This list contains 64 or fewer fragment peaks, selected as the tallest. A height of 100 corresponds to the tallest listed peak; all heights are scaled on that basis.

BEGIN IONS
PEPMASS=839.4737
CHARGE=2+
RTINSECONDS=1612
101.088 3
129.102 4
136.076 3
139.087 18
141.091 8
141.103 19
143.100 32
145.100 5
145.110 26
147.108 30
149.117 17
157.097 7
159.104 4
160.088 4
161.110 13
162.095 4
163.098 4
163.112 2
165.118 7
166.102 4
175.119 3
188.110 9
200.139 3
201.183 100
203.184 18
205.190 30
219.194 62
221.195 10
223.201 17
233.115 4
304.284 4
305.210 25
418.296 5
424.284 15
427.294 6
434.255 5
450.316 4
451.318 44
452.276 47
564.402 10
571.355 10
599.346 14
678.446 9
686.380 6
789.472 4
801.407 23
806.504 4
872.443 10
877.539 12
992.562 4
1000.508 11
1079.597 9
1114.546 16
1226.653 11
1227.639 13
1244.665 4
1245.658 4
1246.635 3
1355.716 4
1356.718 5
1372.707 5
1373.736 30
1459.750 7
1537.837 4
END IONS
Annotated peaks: 305.210 = whole tag, 424.284 = a_1, 451.318 = y_1, 452.276 = b_1, 564.402 = y_2, 571.355 = a_2, 599.346 = b_2, 678.446 = y_3, 686.380 = b_3, 789.472 = y_4-NH3, 801.407 = b_4, 806.504 = y_4, 872.443 = b_5, 877.539 = y_5, 992.562 = y_6, 1000.508 = b_6, 1079.597 = y_7, 1114.546 = b_7, 1226.653 = y_8, 1227.639 = b_8
Sequence: [iTRAQ8plex]-FFSDAQNLK[iTRAQ8plex]
Match confidence: secure, 99%
Formula: C63[13C]14H120N18[15N]2O21 | Calculated monoisotopic mass: 1676.9347 Da | Error: -1.1 ppm | Explained intensity: 34% | Bonds covered: 8 of 8 | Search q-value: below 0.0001 | Source protein: Solute carrier family 3 member 2b (A0A3Q1HU89) | Location: 166-174

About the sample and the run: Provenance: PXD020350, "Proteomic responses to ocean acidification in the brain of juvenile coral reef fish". Species: Acanthochromis polyacanthus. Sample conditions: material: whole brain; time: juvenile, 5 weeks old; extract: protein, tryptic peptides, SCX fractionated; mixed channels: control and elevated CO2 (short-term, long-term, inter-generational) for sensitive and tolerant parental phenotypes. The proteins underwent trypsin digestion. Instrument = Q Exactive HF.